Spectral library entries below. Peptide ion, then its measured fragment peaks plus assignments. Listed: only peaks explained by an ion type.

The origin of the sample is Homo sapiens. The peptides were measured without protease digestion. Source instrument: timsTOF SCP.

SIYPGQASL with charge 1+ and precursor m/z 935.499
```
{283.142, 6} [PGQ internal]
{354.180, 6} [PGQA internal]
{401.202, 4} [y4-NH3]
{418.233, 2} [y4]
{441.214, 6} [PGQAS internal]
{446.208, 6} [YPGQ internal]
{554.293, 10} [y6-H2O]
{555.285, 5} [y6-NH3]
{572.305, 100} [y6]
{628.312, 2} [b6-H2O]
{646.322, 7} [b6]
{699.349, 3} [b7-H2O]
{717.355, 16} [b7]
{735.370, 30} [y7]
{804.384, 12} [b8]
{917.481, 2} [parent-H2O]
```
Posterior probability: 99%